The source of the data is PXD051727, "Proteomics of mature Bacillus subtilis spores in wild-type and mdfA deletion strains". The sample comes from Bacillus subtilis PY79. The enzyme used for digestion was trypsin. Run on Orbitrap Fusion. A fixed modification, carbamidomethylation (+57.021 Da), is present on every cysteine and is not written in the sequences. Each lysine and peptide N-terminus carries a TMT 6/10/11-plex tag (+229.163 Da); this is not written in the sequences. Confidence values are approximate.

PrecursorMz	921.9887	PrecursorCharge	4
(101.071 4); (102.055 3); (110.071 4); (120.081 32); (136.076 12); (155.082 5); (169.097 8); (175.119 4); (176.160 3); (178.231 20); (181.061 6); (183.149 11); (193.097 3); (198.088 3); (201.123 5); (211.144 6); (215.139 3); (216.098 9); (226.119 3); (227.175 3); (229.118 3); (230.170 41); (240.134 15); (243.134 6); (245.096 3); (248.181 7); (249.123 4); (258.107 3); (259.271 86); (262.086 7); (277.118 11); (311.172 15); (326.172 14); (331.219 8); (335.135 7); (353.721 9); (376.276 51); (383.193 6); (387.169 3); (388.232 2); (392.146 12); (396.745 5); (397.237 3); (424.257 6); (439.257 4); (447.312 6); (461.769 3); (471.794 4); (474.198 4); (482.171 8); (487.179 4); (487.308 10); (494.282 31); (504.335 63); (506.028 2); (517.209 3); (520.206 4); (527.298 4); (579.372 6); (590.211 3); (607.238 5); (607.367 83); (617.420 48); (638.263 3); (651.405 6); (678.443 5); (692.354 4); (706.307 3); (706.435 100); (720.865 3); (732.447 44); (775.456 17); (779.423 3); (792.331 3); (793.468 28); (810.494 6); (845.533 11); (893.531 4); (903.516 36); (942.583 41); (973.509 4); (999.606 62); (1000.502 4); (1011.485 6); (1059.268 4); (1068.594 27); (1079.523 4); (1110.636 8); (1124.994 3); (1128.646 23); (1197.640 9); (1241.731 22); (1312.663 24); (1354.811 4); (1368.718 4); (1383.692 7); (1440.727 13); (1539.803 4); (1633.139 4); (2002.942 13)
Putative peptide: TYIVSQFEDAGVGYNM[Oxidation]PAAAILEGPLDIQK (confidence 99%)
Formula: C161[13C]8H264N36[15N]2O51S; Calculated monoisotopic mass: 3683.9162 Da; Precursor error: +2.6 ppm; Intensity explained: 80%; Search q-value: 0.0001; Protein match: Surfactin synthase subunit 1 (srfAA, P27206); Precursor neutral mass: 3683.926 Da; Order not shown by the fragments: Q6-F7, G13-A20
Fragment matches:
mz,ion
101.071,immonium Q
102.055,immonium E
120.081,immonium F
136.076,immonium Y
155.082,internal GP
169.097,internal PA
183.149,internal PL-28
198.088,internal SQ-18
201.123,internal LD-28
211.144,internal PL
215.139,internal LE-28
216.098,internal SQ
227.175,internal IL
229.118,internal LD
230.170,whole tag
240.134,internal PAA
243.134,internal LE
245.096,internal M[Oxidation]P
249.123,internal FE-28
262.086,internal NM[Oxidation]
277.118,internal FE
311.172,internal PAAA
326.172,internal PLD
331.219,b1
335.135,internal GYN
376.276,y1
383.193,internal GPLD
387.169,internal M[Oxidation]PAA
392.146,internal FED
424.257,internal PAAAI
439.257,internal PLDI
471.794,y6^2
482.171,internal GYNM[Oxidation]
487.308,y2-17
494.282,b2
504.335,y2
520.206,internal QFED
579.372,a3
607.367,b3
617.420,y3
678.443,a4
706.435,b4
732.447,y4
775.456,b5-18
793.468,b5
845.533,y5
903.516,b6-18
942.583,y6
999.606,y7
1068.594,b7
1110.636,y8-18
1128.646,y8
1197.640,b8
1241.731,y9
1312.663,b9
1354.811,y10
1383.692,b10
1440.727,b11
1539.803,b12
2002.942,b16-18